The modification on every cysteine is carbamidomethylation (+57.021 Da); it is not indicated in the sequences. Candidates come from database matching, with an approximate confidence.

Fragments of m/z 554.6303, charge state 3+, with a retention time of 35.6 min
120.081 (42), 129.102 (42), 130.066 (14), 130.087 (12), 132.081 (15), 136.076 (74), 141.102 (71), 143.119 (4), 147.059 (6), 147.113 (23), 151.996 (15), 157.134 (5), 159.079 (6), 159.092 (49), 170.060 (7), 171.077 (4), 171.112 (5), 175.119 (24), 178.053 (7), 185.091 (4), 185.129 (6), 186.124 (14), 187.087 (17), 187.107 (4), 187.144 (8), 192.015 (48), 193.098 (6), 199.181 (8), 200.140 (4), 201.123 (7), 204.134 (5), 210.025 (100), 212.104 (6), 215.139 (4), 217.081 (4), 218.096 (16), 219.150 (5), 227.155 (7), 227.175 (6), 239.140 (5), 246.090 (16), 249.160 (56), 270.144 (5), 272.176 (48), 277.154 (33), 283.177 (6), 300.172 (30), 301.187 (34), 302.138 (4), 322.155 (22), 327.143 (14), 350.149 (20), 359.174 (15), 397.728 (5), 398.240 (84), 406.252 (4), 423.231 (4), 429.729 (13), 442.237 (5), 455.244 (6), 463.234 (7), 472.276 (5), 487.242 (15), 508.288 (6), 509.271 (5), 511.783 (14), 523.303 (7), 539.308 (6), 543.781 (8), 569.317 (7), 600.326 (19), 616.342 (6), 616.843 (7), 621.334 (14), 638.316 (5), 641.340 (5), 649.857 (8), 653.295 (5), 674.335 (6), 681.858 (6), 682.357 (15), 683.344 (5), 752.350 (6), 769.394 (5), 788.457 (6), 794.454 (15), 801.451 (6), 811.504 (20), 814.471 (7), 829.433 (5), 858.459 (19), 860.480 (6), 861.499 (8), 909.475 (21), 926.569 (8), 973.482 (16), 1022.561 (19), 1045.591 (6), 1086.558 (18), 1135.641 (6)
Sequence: IWYLLDGKM[Oxidation]QPPGK (high)
PTMs: oxidation on M9
Intensity explained: 42%
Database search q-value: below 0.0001
Organism: Homo sapiens
Observed mass: 1660.869 Da
Residues whose order the peaks leave open: I1-W2, G7-Q10
Ions assigned: 147.11 y1 | 204.13 y2 | 301.19 y3 | 398.24 y4 | 429.73 y8^2 | 973.48 y9 | 487.24 y9^2 | 1086.56 y10 | 543.78 y10^2 | 600.33 y11^2 | 681.86 y12^2 | 300.17 b2 | 463.23 b3 | 129.10 y1-18 | 130.09 y1-17 | 186.12 y2-18 | 187.11 y2-17 | 283.18 y3-18 | 509.27 y5-17 | 794.45 y8-64 | 397.73 y8-64^2 | 909.48 y9-64 | 455.24 y9-64^2 | 1022.56 y10-64 | 511.78 y10-64^2 | 1135.64 y11-64 | 649.86 y12-64^2 | 272.18 a2 | 136.08 immonium Y | 159.09 immonium W

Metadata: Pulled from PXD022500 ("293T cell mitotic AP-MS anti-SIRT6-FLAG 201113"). Sample from Homo sapiens. Recorded for this sample: strain: HEK293T; material: cells; treatment: paclitaxel (mitotic arrest); time: mitosis; medium: DMEM with 10% fetal bovine serum; extract: anti-FLAG immunoprecipitation, in-gel digest. Proteolytic enzyme: trypsin. Mass spectrometer Q Exactive HF, fragmentation HCD.